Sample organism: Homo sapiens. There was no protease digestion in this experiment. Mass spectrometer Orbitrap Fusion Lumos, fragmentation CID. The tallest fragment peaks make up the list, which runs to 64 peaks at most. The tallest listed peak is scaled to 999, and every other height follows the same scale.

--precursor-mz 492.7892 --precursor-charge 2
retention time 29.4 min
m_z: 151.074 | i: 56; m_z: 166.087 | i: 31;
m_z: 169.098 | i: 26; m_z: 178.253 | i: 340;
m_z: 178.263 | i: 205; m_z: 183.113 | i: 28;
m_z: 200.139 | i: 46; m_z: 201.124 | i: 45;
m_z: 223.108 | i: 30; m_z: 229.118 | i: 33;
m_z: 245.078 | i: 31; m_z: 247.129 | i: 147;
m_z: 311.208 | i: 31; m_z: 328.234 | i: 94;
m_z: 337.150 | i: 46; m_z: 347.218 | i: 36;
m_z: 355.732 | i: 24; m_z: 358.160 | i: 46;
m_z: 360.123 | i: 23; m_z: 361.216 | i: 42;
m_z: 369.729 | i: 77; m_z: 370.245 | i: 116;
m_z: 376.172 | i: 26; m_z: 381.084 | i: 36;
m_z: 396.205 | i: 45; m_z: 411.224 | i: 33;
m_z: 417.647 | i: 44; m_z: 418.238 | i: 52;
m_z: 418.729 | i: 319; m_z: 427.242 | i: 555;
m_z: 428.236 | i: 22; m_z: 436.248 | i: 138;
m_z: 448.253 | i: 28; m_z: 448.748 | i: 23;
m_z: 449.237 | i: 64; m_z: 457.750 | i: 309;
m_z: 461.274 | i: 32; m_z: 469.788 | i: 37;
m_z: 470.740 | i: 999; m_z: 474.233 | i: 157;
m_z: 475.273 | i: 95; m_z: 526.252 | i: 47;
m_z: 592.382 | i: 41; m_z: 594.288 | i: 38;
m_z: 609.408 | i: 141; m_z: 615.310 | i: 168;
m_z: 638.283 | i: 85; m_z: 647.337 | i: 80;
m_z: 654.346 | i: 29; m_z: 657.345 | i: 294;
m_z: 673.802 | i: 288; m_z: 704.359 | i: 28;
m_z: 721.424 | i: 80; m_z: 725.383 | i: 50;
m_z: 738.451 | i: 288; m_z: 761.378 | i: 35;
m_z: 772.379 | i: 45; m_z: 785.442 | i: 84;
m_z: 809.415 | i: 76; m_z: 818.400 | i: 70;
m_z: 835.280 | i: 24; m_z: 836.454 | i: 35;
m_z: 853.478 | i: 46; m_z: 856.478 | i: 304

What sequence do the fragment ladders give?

The precursor at m/z 492.7892 with charge 2+ has a neutral mass of 983.564 Da.

Beginning at water plus a proton (19.018), read the y ions from the C-terminus:
y2 247.129: +228.111 = maybe D + L/I, or E + V, or M + P; order not shown
y3 376.172: +129.043 = E
y(n) 657.345: +281.173 = a gap, not read here
y(n) 785.442: +128.097 = K
y(n) 856.478: +71.036 = A
From the last y ion to the intact peptide (MH+): 128.09 = K

b series from the N-terminal end, starting value H+ (1.007):
b2 200.139: +199.132 = maybe A + K; order not shown
b3 328.234: +128.095 = K
b(n) 609.408: +281.174 = a gap, not read here
b(n) 738.451: +129.043 = E
b(n) 853.478: +115.027 = D
Subtract the last b ion from the whole peptide (MH+, less water): 113.08 = L/I

These steps get as far as KAK<gap 281.174>EDL, leaving the gaps open. L stands for leucine or isoleucine, which have the same mass.

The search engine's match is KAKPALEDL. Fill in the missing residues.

- PAL: calculated 281.174, observed 281.174
Peptide mass: 983.565 Da (calculated).

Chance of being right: 99%
Peak annotations: 427.242 b8²⁺, 418.729 b8-NH3²⁺, 856.478 y8, 657.345 y6, 738.451 b7, 247.129 y2, 609.408 b6, 328.234 b3, 785.442 y7, 721.424 b7-NH3, 369.729 b7²⁺, 418.238 b8-H2O²⁺, 526.252 internal PALED, 358.160 y3-H2O, 200.139 b2, 853.478 b8, 361.216 b7-NH3²⁺, 592.382 b6-NH3, 836.454 b8-NH3, 411.224 internal PALE, 229.118 y2-H2O, 245.078 internal ED, 311.208 b3-NH3, 183.113 b2-NH3, 376.172 y3, 169.098 internal PA